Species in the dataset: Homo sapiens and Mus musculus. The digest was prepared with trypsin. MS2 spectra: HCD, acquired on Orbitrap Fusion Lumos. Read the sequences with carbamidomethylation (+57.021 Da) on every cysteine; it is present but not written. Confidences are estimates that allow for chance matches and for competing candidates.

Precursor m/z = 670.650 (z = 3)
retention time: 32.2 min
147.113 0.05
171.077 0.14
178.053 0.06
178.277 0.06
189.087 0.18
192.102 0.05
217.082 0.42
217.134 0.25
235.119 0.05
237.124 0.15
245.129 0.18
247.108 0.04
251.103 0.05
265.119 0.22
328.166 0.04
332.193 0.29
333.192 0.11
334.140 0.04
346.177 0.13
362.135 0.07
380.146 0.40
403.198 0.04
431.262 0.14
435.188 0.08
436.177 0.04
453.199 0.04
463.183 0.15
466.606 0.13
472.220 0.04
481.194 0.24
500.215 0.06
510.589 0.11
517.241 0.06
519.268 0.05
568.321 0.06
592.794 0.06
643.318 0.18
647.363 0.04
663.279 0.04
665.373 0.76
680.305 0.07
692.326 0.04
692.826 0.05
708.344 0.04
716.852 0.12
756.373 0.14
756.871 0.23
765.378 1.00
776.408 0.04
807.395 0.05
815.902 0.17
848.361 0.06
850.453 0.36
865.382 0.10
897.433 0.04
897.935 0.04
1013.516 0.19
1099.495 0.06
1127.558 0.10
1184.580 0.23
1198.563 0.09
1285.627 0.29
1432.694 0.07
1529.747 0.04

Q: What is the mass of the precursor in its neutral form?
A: It is 2008.928 Da, since (m/z − 1.00728) × 3 gives that value.

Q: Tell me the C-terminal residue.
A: K = lysine.

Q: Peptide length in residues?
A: A total of 18 residues.

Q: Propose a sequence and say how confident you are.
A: TDYTPFTGNYGQPHVGQK
Assignment confidence: 99%
Also possible: none in contention

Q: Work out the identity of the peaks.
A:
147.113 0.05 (y1+)
171.077 0.14 (unassigned)
178.053 0.06 (unassigned)
178.277 0.06 (unassigned)
189.087 0.18 (a2+)
192.102 0.05 (unassigned)
217.082 0.42 (b2+)
217.134 0.25 (internal PF-CO)
235.119 0.05 (internal PH)
237.124 0.15 (internal YT-CO)
245.129 0.18 (internal PF)
247.108 0.04 (internal YT-H2O)
251.103 0.05 (unassigned)
265.119 0.22 (internal YT)
328.166 0.04 (internal TPF-H2O)
332.193 0.29 (y3+)
333.192 0.11 (y6++)
334.140 0.04 (unassigned)
346.177 0.13 (internal TPF)
362.135 0.07 (b3-H2O+)
380.146 0.40 (b3+)
403.198 0.04 (internal PFTG)
431.262 0.14 (y4+)
435.188 0.08 (unassigned)
436.177 0.04 (unassigned)
453.199 0.04 (a4+)
463.183 0.15 (b4-H2O+)
466.606 0.13 (unassigned)
472.220 0.04 (unassigned)
481.194 0.24 (b4+)
500.215 0.06 (unassigned)
510.589 0.11 (unassigned)
517.241 0.06 (internal PFTGN)
519.268 0.05 (internal PHVGQ)
568.321 0.06 (y5+)
592.794 0.06 (y11++)
643.318 0.18 (y12++)
647.363 0.04 (unassigned)
663.279 0.04 (unassigned)
665.373 0.76 (y6+)
680.305 0.07 (internal PFTGNY)
692.326 0.04 (unassigned)
692.826 0.05 (unassigned)
708.344 0.04 (y13-NH3++)
716.852 0.12 (y13++)
756.373 0.14 (y14-H2O++)
756.871 0.23 (y14-NH3++)
765.378 1.00 (y14++)
776.408 0.04 (y7-NH3+)
807.395 0.05 (y15-NH3++)
815.902 0.17 (y15++)
848.361 0.06 (unassigned)
850.453 0.36 (y8+)
865.382 0.10 (unassigned)
897.433 0.04 (y16++)
897.935 0.04 (y16++ iso1)
1013.516 0.19 (y9+)
1099.495 0.06 (unassigned)
1127.558 0.10 (y10+)
1184.580 0.23 (y11+)
1198.563 0.09 (unassigned)
1285.627 0.29 (y12+)
1432.694 0.07 (y13+)
1529.747 0.04 (y14+)